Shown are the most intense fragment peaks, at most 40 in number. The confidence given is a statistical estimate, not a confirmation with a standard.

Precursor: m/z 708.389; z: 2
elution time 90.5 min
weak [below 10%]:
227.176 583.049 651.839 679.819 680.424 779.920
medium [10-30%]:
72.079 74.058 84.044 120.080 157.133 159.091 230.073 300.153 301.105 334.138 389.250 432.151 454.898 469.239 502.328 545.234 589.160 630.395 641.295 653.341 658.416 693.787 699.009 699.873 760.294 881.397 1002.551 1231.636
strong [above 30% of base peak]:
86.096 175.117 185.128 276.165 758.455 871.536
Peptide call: IADNMLQQLLTR - secure
Mods: none | Chemical formula: C60H106N18O19S | Calculated mass: 1414.7602 Da | Explained intensity: 67% | Bonds covered: 10 of 11 | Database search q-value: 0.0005 | Order not fixed by the main ion series: N4-M5
Peak labels:
y1: 175.12
y2: 276.17
y3: 389.25
y4: 502.33
y5: 630.40
y6: 758.46
y7: 871.54
y10: 1231.64
y11++: 651.84
b2: 185.13
b3: 300.15
b5: 545.23
b6-NH3: 641.30
a2: 157.13
parent-NH3++: 699.87
internal LL: 227.18
internal ADNM: 432.15
Imm-Q-NH3: 84.04
Imm-L/I: 86.10

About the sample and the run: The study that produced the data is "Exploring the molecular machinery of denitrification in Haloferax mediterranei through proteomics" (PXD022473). This one is from Haloferax mediterranei ATCC 33500. The sample: strain: R-4 (ATCC 33500); material: membrane fraction (detergent micelles); genotype: wild type; treatment: anaerobic with 50 mM nitrate (denitrifying); time: 6 days anaerobic incubation; medium: 20% salt water with 0.5% yeast extract; extract: Triton X-100 solubilised membrane proteins; method: reversed-phase peptide LC, positive ESI QTOF, Auto MS/MS. The enzyme used for digestion was trypsin. Fragmentation type: CID.